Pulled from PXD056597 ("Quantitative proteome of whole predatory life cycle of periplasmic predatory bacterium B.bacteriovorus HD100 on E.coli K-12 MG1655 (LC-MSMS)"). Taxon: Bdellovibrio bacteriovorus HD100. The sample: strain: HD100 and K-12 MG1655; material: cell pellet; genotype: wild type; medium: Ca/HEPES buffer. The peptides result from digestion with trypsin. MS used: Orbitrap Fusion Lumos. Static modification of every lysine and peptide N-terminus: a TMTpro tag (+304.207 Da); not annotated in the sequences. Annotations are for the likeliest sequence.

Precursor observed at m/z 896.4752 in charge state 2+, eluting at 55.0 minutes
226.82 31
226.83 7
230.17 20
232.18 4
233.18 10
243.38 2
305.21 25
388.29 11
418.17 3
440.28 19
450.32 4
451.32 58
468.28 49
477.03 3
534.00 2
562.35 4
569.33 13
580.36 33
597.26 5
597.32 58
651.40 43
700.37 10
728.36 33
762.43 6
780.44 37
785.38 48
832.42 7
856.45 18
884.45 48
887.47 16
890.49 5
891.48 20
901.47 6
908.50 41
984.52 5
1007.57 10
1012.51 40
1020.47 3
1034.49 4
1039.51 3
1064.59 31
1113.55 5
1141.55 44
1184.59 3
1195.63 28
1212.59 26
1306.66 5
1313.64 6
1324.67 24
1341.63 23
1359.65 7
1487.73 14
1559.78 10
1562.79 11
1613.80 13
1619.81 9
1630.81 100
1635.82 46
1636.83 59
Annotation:
* 451.32 = y(1) +K
* 580.36 = y(2) +E
* 651.40 = y(3) +A
* 780.44 = y(4) +E
* 908.50 = y(5) +Q
* 1007.57 = y(6) +V
* 1064.59 = y(7) +G
* 1195.63 = y(8) +M
* 1324.67 = y(9) +E
* 468.28 = b(1) +Y
* 597.32 = b(2) +E
* 728.36 = b(3) +M
* 785.38 = b(4) +G
* 884.45 = b(5) +V
* 1012.51 = b(6) +Q
* 1141.55 = b(7) +E
* 1212.59 = b(8) +A
* 1341.63 = b(9) +E
* 562.35 = y(2)-H2O
* 762.43 = y(4)-H2O
* 890.49 = y(5)-H2O
* 891.48 = y(5)-NH3
* 1306.66 = y(9)-H2O
* 440.28 = a(1)
* 569.33 = a(2)
* 700.37 = a(3)
* 856.45 = a(5)
* 1113.55 = a(7)
* 1184.59 = a(8)
* 1313.64 = a(9)
* 887.47 = precursor-H2O^2
* 305.21 = whole tag
Match: YEMGVQEAEK (99%)
Molecular formula: C66[13C]14H128N14[15N]4O25S | Matched intensity: 67% | Bond coverage: 9 of 9 | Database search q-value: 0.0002 | Source protein: peptidylprolyl isomerase (ppiD, Q6MRQ5) | Position in protein: 64-73 | Organism: Bdellovibrio bacteriovorus | Measured neutral mass: 1790.936 Da | Order taken from the database: none